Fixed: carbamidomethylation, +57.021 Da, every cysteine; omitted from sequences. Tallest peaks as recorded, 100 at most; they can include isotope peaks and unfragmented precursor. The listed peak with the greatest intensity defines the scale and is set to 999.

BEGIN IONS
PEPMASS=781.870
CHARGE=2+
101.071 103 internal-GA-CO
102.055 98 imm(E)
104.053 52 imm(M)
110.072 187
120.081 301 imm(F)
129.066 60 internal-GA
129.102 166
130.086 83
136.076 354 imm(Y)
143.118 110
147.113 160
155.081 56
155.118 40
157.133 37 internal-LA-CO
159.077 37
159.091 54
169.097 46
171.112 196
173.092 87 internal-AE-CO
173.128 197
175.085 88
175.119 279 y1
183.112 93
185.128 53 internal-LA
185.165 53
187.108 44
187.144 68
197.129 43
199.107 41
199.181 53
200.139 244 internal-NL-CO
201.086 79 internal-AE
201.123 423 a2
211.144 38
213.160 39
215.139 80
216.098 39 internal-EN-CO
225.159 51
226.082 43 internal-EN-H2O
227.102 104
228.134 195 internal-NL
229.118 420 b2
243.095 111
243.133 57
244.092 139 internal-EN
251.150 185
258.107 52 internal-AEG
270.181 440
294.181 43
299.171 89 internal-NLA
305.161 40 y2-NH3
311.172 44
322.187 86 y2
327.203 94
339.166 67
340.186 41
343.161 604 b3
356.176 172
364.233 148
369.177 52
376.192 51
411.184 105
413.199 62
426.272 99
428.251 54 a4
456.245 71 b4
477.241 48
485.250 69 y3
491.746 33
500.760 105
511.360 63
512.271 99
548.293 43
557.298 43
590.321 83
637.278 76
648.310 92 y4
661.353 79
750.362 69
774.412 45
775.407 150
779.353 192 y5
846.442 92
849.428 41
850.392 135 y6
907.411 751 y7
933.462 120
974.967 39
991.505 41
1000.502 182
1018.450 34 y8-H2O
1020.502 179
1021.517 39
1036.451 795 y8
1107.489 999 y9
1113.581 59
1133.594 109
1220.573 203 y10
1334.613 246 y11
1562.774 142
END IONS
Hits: {"VENLAEGAMYYFR": "99%"}
PTMs: none; Share of listed intensity explained: 56%; Backbone bonds with an ion: 11 of 12; Protein: Titin isoform X1 (ttn.1, A0AC58GHJ4); Position in protein: 18520-18532; Taxon: Danio rerio; Observed mass: 1561.725 Da; Residues whose order the peaks leave open: V1-E2

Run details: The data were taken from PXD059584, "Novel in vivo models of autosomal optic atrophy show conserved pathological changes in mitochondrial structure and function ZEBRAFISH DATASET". Species of origin: Danio rerio. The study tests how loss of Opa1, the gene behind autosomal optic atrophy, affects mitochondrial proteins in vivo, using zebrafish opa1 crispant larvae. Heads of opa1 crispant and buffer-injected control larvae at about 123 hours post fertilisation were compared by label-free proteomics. Sample details: material: larval heads. Enzymatic digestion was performed using trypsin. Measured on Q Exactive. Fragment peaks have been charge-reduced to 1+ wherever their charge could be determined.